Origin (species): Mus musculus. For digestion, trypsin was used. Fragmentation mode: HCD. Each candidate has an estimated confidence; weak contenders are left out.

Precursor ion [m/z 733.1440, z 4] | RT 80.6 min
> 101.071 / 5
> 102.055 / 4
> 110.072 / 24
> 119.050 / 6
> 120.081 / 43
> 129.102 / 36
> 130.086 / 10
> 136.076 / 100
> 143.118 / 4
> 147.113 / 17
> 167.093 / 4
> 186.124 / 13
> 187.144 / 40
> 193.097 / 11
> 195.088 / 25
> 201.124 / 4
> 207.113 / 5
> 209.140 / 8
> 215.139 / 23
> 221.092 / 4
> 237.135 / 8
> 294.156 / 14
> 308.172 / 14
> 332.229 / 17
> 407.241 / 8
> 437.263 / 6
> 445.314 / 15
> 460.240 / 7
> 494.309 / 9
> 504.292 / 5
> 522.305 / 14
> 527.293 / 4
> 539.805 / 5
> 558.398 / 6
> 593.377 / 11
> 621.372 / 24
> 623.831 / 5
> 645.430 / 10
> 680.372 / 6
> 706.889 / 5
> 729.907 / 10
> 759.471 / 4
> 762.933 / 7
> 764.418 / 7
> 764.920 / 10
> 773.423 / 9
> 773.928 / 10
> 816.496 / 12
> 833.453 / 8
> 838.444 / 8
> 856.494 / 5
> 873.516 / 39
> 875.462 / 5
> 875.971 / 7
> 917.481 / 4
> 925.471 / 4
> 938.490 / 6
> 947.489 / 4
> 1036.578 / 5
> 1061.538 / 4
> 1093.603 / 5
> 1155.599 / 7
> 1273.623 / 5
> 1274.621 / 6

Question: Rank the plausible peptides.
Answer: TLIGHVPDQREIVSFGSGYGGNSLLGKK
Reliability: 99%

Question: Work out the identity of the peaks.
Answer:
y1 147.113
y3 332.229
y4 445.314
y5 558.398
y6 645.430
y7 759.471
y8 816.496
y9 873.516
y9²⁺ 437.263
y10 1036.578
y11 1093.603
b2 215.139
b5 522.305
b6 621.372
b8 833.453
b11²⁺ 623.831
b12²⁺ 680.372
b13²⁺ 729.907
b14²⁺ 773.423
b16²⁺ 875.462
b18²⁺ 947.489
y1-H2O 129.102
y1-NH3 130.086
y9-NH3 856.494
b5-H2O 504.292
b14-H2O²⁺ 764.418
b15-NH3²⁺ 838.444
b18-H2O²⁺ 938.490
a2 187.144
a5 494.309
a6 593.377
internal GH-CO 167.093
internal GK 186.124
internal GY-CO 193.097
internal GH 195.088
internal SL 201.124
internal HV-CO 209.140
internal GY 221.092
internal HV 237.135
internal GHV 294.156
internal IGH 308.172
internal IGHV 407.241
internal QREI 527.293
Imm-Q 101.071
Imm-E 102.055
Imm-H 110.072
Imm-F 120.081
Imm-Y 136.076
b14-H2O²⁺ isotope 764.920
b14²⁺ isotope 773.928
b16²⁺ isotope 875.971

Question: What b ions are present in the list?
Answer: b2, b5, b6, b8, b11, b12, b13, b14, b16 and b18.

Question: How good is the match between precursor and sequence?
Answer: Calculated m/z: 733.1437; error: +0.4 ppm.